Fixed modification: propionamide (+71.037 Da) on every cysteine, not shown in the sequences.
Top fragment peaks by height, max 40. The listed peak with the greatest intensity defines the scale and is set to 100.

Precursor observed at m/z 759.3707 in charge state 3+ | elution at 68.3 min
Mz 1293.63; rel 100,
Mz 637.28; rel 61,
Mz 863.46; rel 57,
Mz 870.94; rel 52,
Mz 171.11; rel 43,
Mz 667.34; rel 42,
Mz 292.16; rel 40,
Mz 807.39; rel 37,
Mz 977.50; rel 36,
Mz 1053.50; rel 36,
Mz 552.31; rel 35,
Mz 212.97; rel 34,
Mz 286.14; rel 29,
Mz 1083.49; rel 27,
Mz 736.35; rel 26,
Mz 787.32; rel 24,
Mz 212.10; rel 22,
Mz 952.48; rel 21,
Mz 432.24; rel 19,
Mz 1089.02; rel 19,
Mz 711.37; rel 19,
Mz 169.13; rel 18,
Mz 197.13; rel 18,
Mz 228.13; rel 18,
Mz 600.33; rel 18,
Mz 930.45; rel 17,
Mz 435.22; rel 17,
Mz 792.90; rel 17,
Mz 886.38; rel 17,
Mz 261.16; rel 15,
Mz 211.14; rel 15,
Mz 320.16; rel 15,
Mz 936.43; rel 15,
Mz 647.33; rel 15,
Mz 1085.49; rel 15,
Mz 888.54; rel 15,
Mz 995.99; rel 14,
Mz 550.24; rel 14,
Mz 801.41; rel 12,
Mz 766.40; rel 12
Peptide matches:
#1 VADSYGVYKPLFEAVSDSSGGK (confidence 0.99)
Modified residues: none
Chemical formula: C102H154N24O35
Calculated monoisotopic mass: 2275.1008 Da
Backbone bonds with an ion: 16 of 21
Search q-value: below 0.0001
From protein: V-type proton ATPase subunit d 2 (ATP6V0D2, Q2KJB6)
Residues: 267-288
Order not fixed by the main ion series: G6-V7, P10-L11, G20-K22
Marked peaks: b2 = 171.11; int(PL) = 211.14; y3 = 261.16; b3 = 286.14; int(YK) = 292.16; int(YGV) = 320.16; y5 = 435.22; y6 = 550.24; y7 = 637.28; y13^2 = 647.33; y14^2 = 711.37; y8 = 736.35; y15^2 = 792.90; y9 = 807.39; y17^2 = 870.94; y10 = 936.43; y18^2 = 952.48; y19^2 = 995.99; y20^2 = 1053.50; y11 = 1083.49; y21^2 = 1089.02; y13 = 1293.63

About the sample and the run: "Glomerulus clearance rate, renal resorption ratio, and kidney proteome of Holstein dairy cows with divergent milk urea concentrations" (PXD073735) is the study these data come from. The biological material was derived from Bos taurus. Digested with trypsin. The experiment used Q Exactive HF as its mass spectrometer.